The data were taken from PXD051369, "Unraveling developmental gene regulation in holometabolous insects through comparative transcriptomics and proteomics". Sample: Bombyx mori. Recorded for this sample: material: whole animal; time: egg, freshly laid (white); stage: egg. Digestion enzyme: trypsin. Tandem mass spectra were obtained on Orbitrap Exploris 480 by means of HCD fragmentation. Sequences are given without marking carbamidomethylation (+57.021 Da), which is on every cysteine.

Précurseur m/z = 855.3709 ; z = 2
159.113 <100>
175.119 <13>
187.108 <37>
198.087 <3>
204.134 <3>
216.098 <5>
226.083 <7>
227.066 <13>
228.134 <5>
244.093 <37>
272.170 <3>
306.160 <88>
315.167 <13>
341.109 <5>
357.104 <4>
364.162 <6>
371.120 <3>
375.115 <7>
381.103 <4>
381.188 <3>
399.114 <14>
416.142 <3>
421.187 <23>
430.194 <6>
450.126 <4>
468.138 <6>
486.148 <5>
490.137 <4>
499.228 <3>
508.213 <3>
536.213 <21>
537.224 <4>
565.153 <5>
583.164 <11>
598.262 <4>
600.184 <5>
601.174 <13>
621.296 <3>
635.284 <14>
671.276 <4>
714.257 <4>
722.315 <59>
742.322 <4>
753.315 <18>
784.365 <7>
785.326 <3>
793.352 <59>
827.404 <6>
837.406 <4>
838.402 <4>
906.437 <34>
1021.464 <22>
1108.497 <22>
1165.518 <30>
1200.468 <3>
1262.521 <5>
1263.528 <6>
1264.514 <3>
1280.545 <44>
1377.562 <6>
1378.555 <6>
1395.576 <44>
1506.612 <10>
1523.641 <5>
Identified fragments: 175.119 y1 +R, 306.160 y2 +M, 421.187 y3 +D, 536.213 y4 +D, 635.284 y5 +V, 722.315 y6 +S, 793.352 y7 +A, 906.437 y8 +L, 1021.464 y9 +D, 1108.497 y10 +S, 1165.518 y11 +G, 1280.545 y12 +N[+0.9840], 1395.576 y13 +D, 1523.641 y14 +Q, 187.108 b2 +SV, 315.167 b3 +Q, 430.194 b4 +D, 1263.528 y12-NH3, 1377.562 y13-H2O, 1378.555 y13-NH3, 1506.612 y14-NH3, 753.315 y14-H2O++, 159.113 a2, 216.098 internal QD-CO, 228.134 internal VQ, 244.093 internal QD, 375.115 internal DN[+0.9840]GS, 416.142 internal QDN[+0.9840]G
Suggested sequence: SVQDN[+0.9840]GSDLASVDDMR, secure, 99%
Elemental formula: C66H108N20O31S
Monoisotopic mass: 1708.7210 Da
Precursor mass error: +3.6 ppm
Matched intensity: 80%
Cleavages seen: 14 of 15
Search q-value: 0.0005
Taxon: Bombyx mori
Observed mass: 1708.727 Da